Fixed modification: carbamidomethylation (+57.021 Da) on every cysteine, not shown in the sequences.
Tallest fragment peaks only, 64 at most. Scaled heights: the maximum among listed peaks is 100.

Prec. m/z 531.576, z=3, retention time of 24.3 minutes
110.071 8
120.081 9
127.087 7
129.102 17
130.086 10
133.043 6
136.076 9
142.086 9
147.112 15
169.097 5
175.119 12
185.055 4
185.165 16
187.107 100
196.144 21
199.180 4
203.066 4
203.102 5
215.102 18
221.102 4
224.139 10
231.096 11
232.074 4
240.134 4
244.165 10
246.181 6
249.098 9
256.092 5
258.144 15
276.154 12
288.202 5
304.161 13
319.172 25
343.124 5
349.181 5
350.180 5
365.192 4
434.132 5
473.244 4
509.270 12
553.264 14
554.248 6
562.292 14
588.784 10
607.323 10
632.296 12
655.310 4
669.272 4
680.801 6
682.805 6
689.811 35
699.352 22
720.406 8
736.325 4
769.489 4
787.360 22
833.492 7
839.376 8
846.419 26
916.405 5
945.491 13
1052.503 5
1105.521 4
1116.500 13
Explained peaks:
175.12 → y1
349.18 → y3
562.29 → y5
699.35 → y6
350.18 → y6++
846.42 → y7
945.49 → y8
473.24 → y8++
1105.52 → y9
553.26 → y9++
588.78 → y10++
632.30 → y11++
689.81 → y12++
215.10 → b2
680.80 → y12-H2O++
187.11 → a2
185.06 → int. DS-H2O
203.07 → int. DS
232.07 → int. AC
434.13 → int. DSAC
110.07 → imm. H
120.08 → imm. F
133.04 → imm. C(cam)
Plausible peptides:
- DVDSACVFHNVSSR	almost certain, 99%
Elemental formula: C65H101N21O24S
Monoisotopic mass: 1591.7049 Da
Intensity explained: 48%
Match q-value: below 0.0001
Protein: Delta-1-pyrroline-5-carboxylate synthase (NEZAVI_LOCUS8117, A0A9P0MQ05)
Protein positions: 18-31
Measured neutral mass: 1591.706 Da

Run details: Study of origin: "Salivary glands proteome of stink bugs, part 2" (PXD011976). The sample derives from Nezara viridula. Salivary glands from four mature females dissected, crushed and sonicated in extraction buffer; reduced, alkylated, cleaned up with a 2D Clean-Up Kit, digested in solution with trypsin; LC-MS/MS on Q Exactive Plus, positive ion mode. The sample: material: salivary glands; sex and stage: mature female; extract: soluble protein extract, trypsin digest. Cleavage enzyme: trypsin. Tandem mass spectra were obtained on Q Exactive Plus.